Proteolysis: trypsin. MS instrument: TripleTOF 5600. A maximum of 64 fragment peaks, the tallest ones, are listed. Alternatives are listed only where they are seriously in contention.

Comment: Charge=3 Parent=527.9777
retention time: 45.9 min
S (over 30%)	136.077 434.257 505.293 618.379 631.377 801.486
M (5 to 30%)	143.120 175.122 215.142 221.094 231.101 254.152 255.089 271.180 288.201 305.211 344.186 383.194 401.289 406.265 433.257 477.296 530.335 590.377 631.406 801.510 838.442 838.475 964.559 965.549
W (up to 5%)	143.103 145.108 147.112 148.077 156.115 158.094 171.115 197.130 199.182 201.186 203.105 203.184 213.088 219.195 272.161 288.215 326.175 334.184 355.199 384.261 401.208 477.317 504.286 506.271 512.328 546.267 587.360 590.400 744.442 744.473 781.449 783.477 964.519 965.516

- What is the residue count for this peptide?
  Peptide length = 11 residues.

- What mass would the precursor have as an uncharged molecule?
  The calculation (m/z − 1.00728) × 3 returns 1580.911 Da.

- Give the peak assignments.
  505.293 b2 | 434.257 b1 | 136.077 imm. Y | 618.379 b3 | 801.486 y7 | 631.377 y5 | 175.122 y1 | 530.335 y4 | 964.559 y8 | 401.289 y3 | 477.296 a2 | 590.377 a3 | 271.180 y2-NH3 | 143.120 internal GL-CO | 406.265 a1 | 305.211 intact tag | 838.475 b5 | 221.094 internal YG | 215.142 internal LT | 254.152 internal GLT-H2O | 288.201 y2 | 158.094 y1-NH3 | 744.473 y6 | 171.115 internal GL | 783.477 y7-H2O | 197.130 internal LT-H2O | 272.161 internal GLT | 401.208 internal GLTE | 781.449 b4 | 512.328 y4-H2O | 384.261 y3-NH3

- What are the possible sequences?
  (itraq8)-EAIYGLTEILR
Est. probability: 99%
Runners-up: none close

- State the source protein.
  Semialdehyde dehydrogenase NAD-binding domain-containing protein (Ahy_A10g049498, A0A445B796), residues 163 to 173; it is shared, with other genes numbering 2.

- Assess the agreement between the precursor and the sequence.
  The computed m/z is 527.9766; the error is therefore +2.0 ppm.